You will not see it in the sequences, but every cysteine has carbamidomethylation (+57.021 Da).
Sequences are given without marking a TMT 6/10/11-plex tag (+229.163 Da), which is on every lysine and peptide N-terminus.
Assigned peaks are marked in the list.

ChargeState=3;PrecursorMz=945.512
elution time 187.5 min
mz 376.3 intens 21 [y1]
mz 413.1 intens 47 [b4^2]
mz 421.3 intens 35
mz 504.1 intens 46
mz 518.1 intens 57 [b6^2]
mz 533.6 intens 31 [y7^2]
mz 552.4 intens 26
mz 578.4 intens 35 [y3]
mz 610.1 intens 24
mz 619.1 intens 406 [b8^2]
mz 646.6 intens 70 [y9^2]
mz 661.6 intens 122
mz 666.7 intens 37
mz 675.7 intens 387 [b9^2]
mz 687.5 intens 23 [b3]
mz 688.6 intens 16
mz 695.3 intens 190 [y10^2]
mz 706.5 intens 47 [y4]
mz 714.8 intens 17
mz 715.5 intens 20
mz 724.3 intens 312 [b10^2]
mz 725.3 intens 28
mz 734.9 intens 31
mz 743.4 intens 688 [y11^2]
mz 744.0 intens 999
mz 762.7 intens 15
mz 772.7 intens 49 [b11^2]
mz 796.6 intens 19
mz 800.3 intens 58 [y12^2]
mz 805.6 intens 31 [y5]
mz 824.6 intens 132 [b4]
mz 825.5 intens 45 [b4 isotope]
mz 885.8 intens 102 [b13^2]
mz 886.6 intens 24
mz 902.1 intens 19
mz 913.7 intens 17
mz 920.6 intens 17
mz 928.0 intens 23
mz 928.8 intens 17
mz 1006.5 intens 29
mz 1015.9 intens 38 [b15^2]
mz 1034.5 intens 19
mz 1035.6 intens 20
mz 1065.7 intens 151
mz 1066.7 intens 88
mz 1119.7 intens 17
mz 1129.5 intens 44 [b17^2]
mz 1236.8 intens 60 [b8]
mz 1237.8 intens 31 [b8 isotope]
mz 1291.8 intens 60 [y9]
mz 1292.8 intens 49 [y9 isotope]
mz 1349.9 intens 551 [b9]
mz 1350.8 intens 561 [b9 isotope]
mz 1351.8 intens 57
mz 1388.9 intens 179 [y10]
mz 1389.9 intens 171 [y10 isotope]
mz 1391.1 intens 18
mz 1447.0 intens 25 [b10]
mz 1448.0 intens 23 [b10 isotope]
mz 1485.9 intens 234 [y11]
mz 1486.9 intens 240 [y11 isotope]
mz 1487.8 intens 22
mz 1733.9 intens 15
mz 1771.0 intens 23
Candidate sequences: {"FYFHPISDLPPPEPYVQTTK": "almost certain"}
Modifications: only the fixed ones
Monoisotopic mass: 2833.5096 Da
Precursor neutral mass: 2833.514 Da
Order not fixed by the main ion series: F1-F3, P5-I6, S7-D8, P12-E13, P14-Y15

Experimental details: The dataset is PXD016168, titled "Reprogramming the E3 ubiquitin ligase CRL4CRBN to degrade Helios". The analysed material came from Homo sapiens. Sample conditions: run type: fraction series; strain: Jurkat; material: cells; health: T-cell acute lymphoblastic leukemia cell line; time: 4 hours; tmt channels: vehicle (DMSO) x3, ALV1 1 µM, ALV2 1 µM; fraction: 18. Protease for the digest: trypsin. MS/MS on Orbitrap Fusion Lumos, fragmentation by CID. The fragment scans are low resolution (about ±0.5 m/z).